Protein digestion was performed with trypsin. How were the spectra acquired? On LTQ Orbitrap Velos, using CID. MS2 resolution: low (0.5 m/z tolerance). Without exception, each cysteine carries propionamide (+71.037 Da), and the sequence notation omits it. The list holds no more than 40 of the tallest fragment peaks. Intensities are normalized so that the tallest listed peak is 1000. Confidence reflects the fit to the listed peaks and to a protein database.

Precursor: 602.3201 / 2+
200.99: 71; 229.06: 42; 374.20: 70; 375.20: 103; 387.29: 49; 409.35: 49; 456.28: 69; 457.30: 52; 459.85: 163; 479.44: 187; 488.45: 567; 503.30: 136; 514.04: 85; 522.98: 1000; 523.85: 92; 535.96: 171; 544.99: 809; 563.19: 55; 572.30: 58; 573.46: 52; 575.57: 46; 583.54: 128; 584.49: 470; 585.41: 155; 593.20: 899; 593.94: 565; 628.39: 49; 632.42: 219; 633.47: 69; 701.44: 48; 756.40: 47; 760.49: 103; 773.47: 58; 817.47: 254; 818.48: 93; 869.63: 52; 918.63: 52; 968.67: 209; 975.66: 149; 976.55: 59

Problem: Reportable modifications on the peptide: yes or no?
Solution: None to report.

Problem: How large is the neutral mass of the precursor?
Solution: In daltons, 1202.626, from (m/z − 1.00728) × 2.

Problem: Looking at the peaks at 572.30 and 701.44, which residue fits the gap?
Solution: Taking the difference yields 129.14, in agreement with glutamate (E), residue mass 129.04.

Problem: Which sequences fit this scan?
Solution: DLGTGKEQSIR, 99%

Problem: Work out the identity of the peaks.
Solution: b2 at 229.06 | y3 at 375.20 | b4 at 387.29 | y7++ at 409.35 | y8++ at 459.85 | y9-H2O++ at 479.44 | y9++ at 488.45 | y4 at 503.30 | y10-H2O++ at 535.96 | y10++ at 544.99 | b6 at 572.30 | precursor-H2O++ at 593.20 | y5 at 632.42 | y5 isotope at 633.47 | b7 at 701.44 | y6 at 760.49 | y7 at 817.47 | y7 isotope at 818.48 | y8 at 918.63 | y9 at 975.66 | y9 isotope at 976.55

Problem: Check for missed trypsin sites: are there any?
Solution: Cleavage was missed after K6, for a total of 1.

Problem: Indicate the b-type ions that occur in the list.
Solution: b2, b4, b6 and b7.

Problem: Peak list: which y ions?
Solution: y3, y4, y5, y6, y7, y8, y9 and y10.

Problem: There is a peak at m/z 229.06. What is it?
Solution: The peak at m/z 229.06 is assigned to b2, which represents the first 2 residues (DL), charge 1+.